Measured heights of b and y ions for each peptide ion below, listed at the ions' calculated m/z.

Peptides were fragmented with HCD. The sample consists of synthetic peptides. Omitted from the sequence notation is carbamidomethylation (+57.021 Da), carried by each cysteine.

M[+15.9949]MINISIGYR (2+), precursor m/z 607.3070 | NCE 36
175.119: 46 "y_1"; 279.083: 55 "b_2"; 392.167: 11 "b_3"; 395.204: 33 "y_3"; 508.288: 19 "y_4";
595.320: 63 "y_5"; 708.404: 30 "y_6"; 822.447: 74 "y_7"; 935.531: 100 "y_8"

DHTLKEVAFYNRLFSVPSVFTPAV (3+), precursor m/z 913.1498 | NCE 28
118.086: 6 "y_1"; 189.123: 7 "y_2"; 253.093: 8 "b_2"; 286.176: 100 "y_3"; 354.141: 8 "b_3";
387.224: 12 "y_4"; 534.292: 7 "y_5"; 767.425: 7 "y_14++"; 817.445: 11 "y_8"; 867.952: 10 "b_14++";
961.002: 51 "b_16++"; 1102.579: 12 "b_19++"; 1176.113: 11 "b_20++"; 1226.637: 13 "b_21++"

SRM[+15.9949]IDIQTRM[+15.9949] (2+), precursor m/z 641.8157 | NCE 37
166.053: 65 "y_1"; 244.140: 39 "b_2"; 310.147: 29 "b_5++"; 322.154: 6 "y_2"; 504.260: 7 "b_4";
551.261: 15 "y_4"; 559.293: 17 "b_9++"; 619.287: 100 "b_5"; 664.345: 35 "y_5"; 732.371: 20 "b_6";
779.372: 23 "y_6"; 860.429: 14 "b_7"; 892.456: 15 "y_7"

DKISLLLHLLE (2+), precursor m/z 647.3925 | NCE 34
148.060: 16 "y_1"; 244.129: 100 "b_2"; 261.145: 33 "y_2"; 357.213: 70 "b_3"; 374.229: 5 "y_3";
444.245: 11 "b_4"; 460.782: 98 "b_8++"; 511.287: 47 "y_4"; 517.324: 51 "b_9++"; 557.329: 10 "b_5";
573.866: 14 "b_10++"; 589.879: 8 "y_10++"; 624.372: 17 "y_5"; 670.413: 9 "b_6"; 737.456: 12 "y_6";
783.497: 17 "b_7"; 850.540: 7 "y_7"; 920.556: 17 "b_8"; 937.572: 41 "y_8"; 1033.641: 12 "b_9";
1050.656: 22 "y_9"; 1146.724: 1 "b_10"

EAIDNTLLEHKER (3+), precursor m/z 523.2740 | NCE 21
175.119: 2 "y_1"; 201.087: 7 "b_2"; 285.161: 2 "y_4++"; 314.171: 1 "b_3"; 349.683: 3 "y_5++";
406.225: 7 "y_6++"; 462.767: 7 "y_7++"; 513.291: 18 "y_8++"; 569.315: 1 "y_4"; 570.312: 31 "y_9++";
627.826: 100 "y_10++"; 684.367: 38 "y_11++"; 698.358: 1 "y_5"; 719.886: 4 "y_12++"; 811.442: 1 "y_6"

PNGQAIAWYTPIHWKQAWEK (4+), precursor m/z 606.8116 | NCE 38
147.113: 40 "y_1"; 212.103: 23 "b_2"; 269.124: 25 "b_3"; 276.155: 20 "y_2"; 397.183: 60 "b_4";
462.235: 20 "y_3"; 468.220: 100 "b_5"; 488.256: 4 "y_7++"; 533.272: 19 "y_4"; 556.785: 44 "y_8++";
581.304: 28 "b_6"; 613.327: 11 "y_9++"; 652.341: 33 "b_7"; 661.330: 15 "y_5"; 661.854: 46 "y_10++";
712.378: 31 "y_11++"; 789.425: 25 "y_6"; 793.909: 15 "y_12++"; 838.421: 6 "b_8"; 922.468: 5 "y_14++";
975.505: 35 "y_7"; 1112.564: 22 "y_8"; 1225.648: 5 "y_9"; 1322.700: 17 "y_10"

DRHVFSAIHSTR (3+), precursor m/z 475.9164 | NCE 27
175.119: 14 "y_1"; 250.632: 63 "y_4++"; 254.635: 9 "b_4++"; 272.135: 4 "b_2"; 276.167: 4 "y_2";
307.174: 19 "y_5++"; 328.169: 13 "b_5++"; 342.693: 8 "y_6++"; 363.199: 50 "y_3"; 371.685: 28 "b_6++";
386.209: 13 "y_7++"; 407.204: 32 "b_7++"; 409.194: 17 "b_3"; 459.743: 7 "y_8++"; 463.746: 10 "b_8++";
500.258: 100 "y_4"; 508.263: 25 "b_4"; 509.277: 7 "y_9++"; 532.275: 12 "b_9++"; 577.807: 7 "y_10++";
613.342: 21 "y_5"; 655.331: 8 "b_5"; 684.379: 11 "y_6"; 742.363: 5 "b_6"; 771.411: 27 "y_7";
813.400: 39 "b_7"; 918.479: 6 "y_8"; 926.484: 27 "b_8"

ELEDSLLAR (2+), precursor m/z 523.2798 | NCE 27
175.119: 30 "y_1"; 236.666: 1 "y_4++"; 243.134: 41 "b_2"; 246.156: 97 "y_2"; 280.182: 1 "y_5++";
359.240: 100 "y_3"; 372.177: 4 "b_3"; 402.217: 2 "y_7++"; 458.759: 1 "y_8++"; 472.324: 42 "y_4";
559.356: 58 "y_5"; 574.235: 1 "b_5"; 674.383: 74 "y_6"; 803.426: 54 "y_7"

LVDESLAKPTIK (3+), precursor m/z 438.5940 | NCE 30
147.113: 43 "y_1"; 213.160: 18 "b_2"; 260.197: 8 "y_2"; 385.760: 4 "y_7++"; 429.276: 31 "y_8++";
458.297: 34 "y_4"; 493.798: 20 "y_9++"; 551.311: 100 "y_10++"; 586.392: 17 "y_5"; 600.845: 47 "y_11++";
657.429: 43 "y_6"; 770.513: 16 "y_7"; 857.545: 29 "y_8"; 986.588: 4 "y_9"; 1101.615: 4 "y_10"

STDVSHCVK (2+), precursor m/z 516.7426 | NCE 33
147.113: 100 "y_1"; 189.087: 35 "b_2"; 246.181: 8 "y_2"; 304.114: 41 "b_3"; 315.655: 11 "y_5++";
365.189: 10 "y_6++"; 406.212: 48 "y_3"; 422.703: 18 "y_7++"; 473.227: 21 "y_8++"; 543.271: 30 "y_4";
630.303: 90 "y_5"; 729.371: 46 "y_6"; 844.398: 73 "y_7"